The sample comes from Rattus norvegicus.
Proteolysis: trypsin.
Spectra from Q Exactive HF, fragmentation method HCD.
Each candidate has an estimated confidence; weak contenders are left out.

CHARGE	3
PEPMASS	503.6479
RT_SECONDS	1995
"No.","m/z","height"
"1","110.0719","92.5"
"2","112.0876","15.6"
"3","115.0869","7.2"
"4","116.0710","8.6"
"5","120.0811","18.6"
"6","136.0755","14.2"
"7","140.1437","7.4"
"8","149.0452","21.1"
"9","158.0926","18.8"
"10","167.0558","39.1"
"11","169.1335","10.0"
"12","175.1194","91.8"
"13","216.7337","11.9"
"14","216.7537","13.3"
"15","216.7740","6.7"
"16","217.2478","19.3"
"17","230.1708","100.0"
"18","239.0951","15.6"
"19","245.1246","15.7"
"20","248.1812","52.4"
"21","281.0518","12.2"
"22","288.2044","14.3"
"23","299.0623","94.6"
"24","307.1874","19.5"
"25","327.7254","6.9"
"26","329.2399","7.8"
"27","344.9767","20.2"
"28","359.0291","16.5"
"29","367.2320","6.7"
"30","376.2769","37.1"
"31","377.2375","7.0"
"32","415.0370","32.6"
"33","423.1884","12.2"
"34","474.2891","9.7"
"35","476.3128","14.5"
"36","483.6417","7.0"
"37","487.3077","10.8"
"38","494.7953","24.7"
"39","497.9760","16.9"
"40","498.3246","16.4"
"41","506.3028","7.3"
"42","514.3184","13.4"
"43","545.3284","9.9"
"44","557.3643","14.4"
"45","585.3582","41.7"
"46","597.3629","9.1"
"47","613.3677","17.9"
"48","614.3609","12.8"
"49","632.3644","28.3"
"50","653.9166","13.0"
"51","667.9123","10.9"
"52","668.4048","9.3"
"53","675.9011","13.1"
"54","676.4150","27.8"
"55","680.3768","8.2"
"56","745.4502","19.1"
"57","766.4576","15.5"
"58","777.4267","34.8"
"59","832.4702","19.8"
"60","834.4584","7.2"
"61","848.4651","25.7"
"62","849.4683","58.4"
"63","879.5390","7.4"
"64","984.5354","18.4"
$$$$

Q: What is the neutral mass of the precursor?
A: Mass (neutral) 1507.922 Da, computed as (m/z − 1.00728) × 3.

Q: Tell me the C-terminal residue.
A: R, arginine.

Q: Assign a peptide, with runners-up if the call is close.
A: (+229.16)-FVHIERPILR
P(correct): 0.99

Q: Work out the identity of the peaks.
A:
m/z 110.0719: imm H
m/z 112.0876: imm R-NH3
m/z 120.0811: imm F
m/z 158.0926: y1-NH3
m/z 175.1194: y1
m/z 230.1708: tag ion
m/z 288.2044: y2
m/z 307.1874: b3++
m/z 327.7254: y5++
m/z 377.2375: b1
m/z 476.3128: b2
m/z 497.9760: precursor-NH3+++
m/z 506.3028: b6++
m/z 613.3677: b3
m/z 667.9123: b9++
m/z 766.4576: y6-NH3
m/z 879.5390: y7-NH3